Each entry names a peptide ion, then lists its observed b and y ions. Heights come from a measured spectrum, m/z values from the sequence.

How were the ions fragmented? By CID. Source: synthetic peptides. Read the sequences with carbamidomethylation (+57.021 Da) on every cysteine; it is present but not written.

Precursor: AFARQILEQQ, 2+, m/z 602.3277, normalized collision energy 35
219.113 10 b2
275.135 190 y2
400.742 10 b7 2+
404.178 200 y3
446.251 60 b4
465.264 40 b8 2+
493.275 30 y8 2+
517.262 350 y4
529.293 330 b9 2+
566.809 20 y9 2+
574.310 60 b5
630.346 40 y5
687.394 589 b6
758.404 40 y6
800.478 999 b7
914.505 20 y7
929.520 819 b8
985.543 40 y8
1057.579 500 b9

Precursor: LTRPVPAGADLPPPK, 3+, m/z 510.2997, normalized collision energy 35
244.166 40 y2
276.181 10 y5 2+
332.711 110 b6 2+
333.695 40 y6 2+
341.218 60 y3
368.229 190 b7 2+
369.213 50 y7 2+
371.240 10 b3
396.740 110 b8 2+
397.724 100 y8 2+
432.259 440 b9 2+
438.271 679 y4
481.769 200 y10 2+
489.772 290 b10 2+
546.314 999 b11 2+
551.355 110 y5
567.361 190 b5
579.830 20 y12 2+
594.840 110 b12 2+
643.367 70 b13 2+
657.880 30 y13 2+
666.382 270 y6
691.893 40 b14 2+
708.404 10 y14 2+
735.451 120 b7
737.419 60 y7
792.473 50 b8
794.441 130 y8
863.510 20 b9
865.478 40 y9
978.537 50 b10

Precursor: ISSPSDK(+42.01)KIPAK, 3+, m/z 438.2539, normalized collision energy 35
201.123 83 b2
363.747 178 y6 2+
513.303 214 y9 2+
548.306 107 b10 2+
556.819 999 y10 2+
583.824 12 b11 2+
587.267 36 b6
600.335 666 y11 2+

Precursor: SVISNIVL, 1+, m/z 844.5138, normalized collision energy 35
300.192 20 b3
458.297 10 y4
501.267 80 b5
545.329 60 y5
614.351 999 b6
658.413 90 y6
713.419 629 b7